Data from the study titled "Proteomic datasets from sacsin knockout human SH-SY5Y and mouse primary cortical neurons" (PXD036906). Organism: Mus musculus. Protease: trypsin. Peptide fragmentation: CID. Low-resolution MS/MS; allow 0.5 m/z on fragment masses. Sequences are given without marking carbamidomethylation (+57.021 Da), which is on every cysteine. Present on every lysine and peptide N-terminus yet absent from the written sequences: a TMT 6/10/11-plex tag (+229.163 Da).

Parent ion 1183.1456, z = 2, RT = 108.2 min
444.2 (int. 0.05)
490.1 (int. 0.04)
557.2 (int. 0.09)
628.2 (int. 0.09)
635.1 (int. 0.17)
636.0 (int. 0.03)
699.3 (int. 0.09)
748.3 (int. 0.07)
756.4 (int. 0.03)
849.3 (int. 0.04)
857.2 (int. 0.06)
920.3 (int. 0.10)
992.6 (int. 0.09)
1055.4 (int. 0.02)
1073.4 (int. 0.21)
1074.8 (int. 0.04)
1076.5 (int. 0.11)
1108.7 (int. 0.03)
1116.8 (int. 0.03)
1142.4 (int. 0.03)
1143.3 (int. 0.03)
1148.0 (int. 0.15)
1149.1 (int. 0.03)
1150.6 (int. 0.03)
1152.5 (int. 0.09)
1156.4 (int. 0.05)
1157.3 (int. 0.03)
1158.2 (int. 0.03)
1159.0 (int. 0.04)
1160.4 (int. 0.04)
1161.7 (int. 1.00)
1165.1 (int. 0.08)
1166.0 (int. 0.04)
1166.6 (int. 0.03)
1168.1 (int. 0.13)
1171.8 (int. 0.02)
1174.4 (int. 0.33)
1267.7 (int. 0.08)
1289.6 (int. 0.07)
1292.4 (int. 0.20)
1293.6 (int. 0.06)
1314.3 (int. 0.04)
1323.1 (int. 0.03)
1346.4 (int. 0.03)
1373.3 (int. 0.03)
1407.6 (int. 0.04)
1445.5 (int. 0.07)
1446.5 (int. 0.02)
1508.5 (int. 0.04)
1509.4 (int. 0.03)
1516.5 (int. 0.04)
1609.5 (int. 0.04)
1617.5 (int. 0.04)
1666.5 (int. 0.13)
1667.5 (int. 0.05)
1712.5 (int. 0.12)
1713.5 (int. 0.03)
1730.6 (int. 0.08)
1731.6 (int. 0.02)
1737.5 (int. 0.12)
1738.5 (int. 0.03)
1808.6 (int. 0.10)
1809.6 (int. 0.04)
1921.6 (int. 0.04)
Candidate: TLLAAGTTDSEGVATLPLSYR - 99%
Theoretical neutral mass: 2364.2739 Da
Precursor error: +1.1 ppm
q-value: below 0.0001
Protein match: Protein FAM171A2 (Fam171a2, A2A699)
Location: 68-88
Organism: Mus musculus
Stretches of unproven order: T1-L2, P17-R21
Peak assignments: b9 (1073.4), y12 (1292.4), y5 (635.1), y16 (1666.5), y17 (1737.5), y10 (1076.5), y18 (1808.6), y8 (920.3), b4 (628.2), b3 (557.2), b5 (699.3), b16 (1730.6), b11 (1289.6), b13 (1445.5), y6 (748.3), b7 (857.2), y12 M+1 (1293.6), b2 (444.2), y16 M+1 (1667.5), y19 (1921.6), y14 (1508.5), y13 (1407.6), b14 (1516.5), b15 (1617.5), y7 (849.3), b10 (1160.4), y18 M+1 (1809.6), y15 (1609.5), b10-H2O (1142.4), b6 (756.4), y17 M+1 (1738.5), y5 M+1 (636.0), b12 (1346.4), y14 M+1 (1509.4), b10-H2O M+1 (1143.3), b13 M+1 (1446.5), b9-H2O (1055.4), b16 M+1 (1731.6)